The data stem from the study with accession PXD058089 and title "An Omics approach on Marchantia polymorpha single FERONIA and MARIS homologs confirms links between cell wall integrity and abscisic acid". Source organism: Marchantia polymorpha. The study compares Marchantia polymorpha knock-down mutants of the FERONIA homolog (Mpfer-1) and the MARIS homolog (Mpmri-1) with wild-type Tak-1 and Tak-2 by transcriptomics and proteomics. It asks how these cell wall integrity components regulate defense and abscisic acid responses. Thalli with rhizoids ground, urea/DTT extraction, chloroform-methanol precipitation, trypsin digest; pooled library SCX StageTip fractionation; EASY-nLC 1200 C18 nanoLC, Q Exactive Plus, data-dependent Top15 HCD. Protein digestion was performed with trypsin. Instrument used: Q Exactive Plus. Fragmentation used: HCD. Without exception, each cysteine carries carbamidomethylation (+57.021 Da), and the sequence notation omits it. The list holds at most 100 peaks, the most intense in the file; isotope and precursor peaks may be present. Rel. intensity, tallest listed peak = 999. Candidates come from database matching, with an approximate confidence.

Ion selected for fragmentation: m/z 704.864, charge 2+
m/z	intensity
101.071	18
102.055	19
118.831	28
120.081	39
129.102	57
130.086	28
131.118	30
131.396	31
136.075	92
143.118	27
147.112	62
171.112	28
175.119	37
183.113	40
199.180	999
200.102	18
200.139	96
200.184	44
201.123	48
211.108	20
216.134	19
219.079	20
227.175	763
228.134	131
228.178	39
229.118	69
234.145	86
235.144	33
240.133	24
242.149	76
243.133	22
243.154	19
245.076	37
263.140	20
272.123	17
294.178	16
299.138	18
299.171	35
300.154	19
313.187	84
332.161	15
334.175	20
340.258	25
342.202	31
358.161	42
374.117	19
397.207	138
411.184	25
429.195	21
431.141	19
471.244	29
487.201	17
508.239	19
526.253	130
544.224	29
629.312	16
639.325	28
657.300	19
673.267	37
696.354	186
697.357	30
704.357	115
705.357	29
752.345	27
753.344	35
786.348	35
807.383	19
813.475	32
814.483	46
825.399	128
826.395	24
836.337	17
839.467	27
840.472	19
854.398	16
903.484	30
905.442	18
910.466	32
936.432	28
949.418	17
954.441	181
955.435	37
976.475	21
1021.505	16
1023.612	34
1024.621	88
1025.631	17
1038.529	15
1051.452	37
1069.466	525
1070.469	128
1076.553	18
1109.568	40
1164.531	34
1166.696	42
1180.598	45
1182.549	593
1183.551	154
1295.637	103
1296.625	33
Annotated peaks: 147.112: y1; 234.145: y2; 397.207: y3; 526.253: y4; 696.354: y6; 825.399: y7; 954.441: y8; 1069.466: y9; 1182.549: y10; 1295.637: y11; 227.175: b2; 340.258: b3; 129.102: y1-H2O; 130.086: y1-NH3; 216.134: y2-H2O; 508.239: y4-H2O; 807.383: y7-H2O; 936.432: y8-H2O; 1051.452: y9-H2O; 1164.531: y10-H2O; 199.180: a2; 143.118: GL-CO internal; 171.112: GL internal; 201.123: ID-CO internal; 229.118: ID internal; 243.133: LE internal; 245.076: DE internal; 300.154: EGL internal; 342.202: LID internal; 358.161: IDE internal; 374.117: DEE internal; 429.195: EEGL internal; 431.141: DEEG internal; 471.244: LIDE internal; 487.201: IDEE internal; 102.055: E immonium; 136.075: Y immonium; 200.184: a2 M+1; 228.178: b2 M+1; 697.357: y6 M+1; 826.395: y7 M+1; 1070.469: y9 M+1; 1183.551: y10 M+1
Peptide candidates:
1. ILIDEEGLEYSK | 99%
Mods: none | Monoisotopic mass: 1407.7133 Da | Explained intensity: 72% | Cleavages seen: 10 of 11 | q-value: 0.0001 | Observed mass: 1407.713 Da | Residues the ladder does not order: G7-L8